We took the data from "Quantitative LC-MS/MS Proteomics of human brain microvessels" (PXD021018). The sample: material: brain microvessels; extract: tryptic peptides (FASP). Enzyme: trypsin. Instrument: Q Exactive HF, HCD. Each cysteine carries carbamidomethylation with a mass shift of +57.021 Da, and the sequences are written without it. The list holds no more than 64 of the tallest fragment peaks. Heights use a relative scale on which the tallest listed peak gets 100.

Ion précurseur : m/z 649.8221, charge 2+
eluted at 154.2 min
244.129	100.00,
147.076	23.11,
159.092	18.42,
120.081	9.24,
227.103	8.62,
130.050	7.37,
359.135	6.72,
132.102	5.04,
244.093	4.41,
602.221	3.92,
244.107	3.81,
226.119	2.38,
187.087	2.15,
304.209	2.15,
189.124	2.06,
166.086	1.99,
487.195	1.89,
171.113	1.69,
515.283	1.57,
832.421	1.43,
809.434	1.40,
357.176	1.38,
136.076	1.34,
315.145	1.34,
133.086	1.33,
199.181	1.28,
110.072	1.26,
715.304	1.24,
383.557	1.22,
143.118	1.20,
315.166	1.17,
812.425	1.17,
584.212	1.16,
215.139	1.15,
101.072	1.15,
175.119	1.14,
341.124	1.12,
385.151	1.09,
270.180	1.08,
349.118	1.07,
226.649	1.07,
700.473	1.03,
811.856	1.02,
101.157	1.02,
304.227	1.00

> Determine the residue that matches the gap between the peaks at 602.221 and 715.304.
gap=113.083; residue=leucine or isoleucine (L/I); residue mass=113.084

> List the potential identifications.
DGWQDIVIGAPQ (almost certain)

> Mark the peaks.
imm(Q) 101.072
y1-NH3 130.050
int. IG-CO 143.118
y1 147.076
imm(W) 159.092
int. IG 171.113
y2-H2O 226.119
y2-NH3 227.103
int. QD 244.093
int. GW 244.107
y2 244.129
int. VIG 270.180
int. WQ 315.145
y3 315.166
b3-H2O 341.124
int. QDI 357.176
b3 359.135
b4 487.195
b5-H2O 584.212
b5 602.221
b6 715.304

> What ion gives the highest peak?
The peak at m/z 244.129 is the ion y2, which here means the last 2 residues (PQ), charge 1+.

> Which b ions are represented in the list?
b3, b4, b5 and b6.

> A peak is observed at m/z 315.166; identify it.
That peak, m/z 315.166, is y3: the last 3 residues (APQ), charge 1+.

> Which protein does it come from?
Integrin alpha-6 (ITGA6, P23229), residues 367 to 378.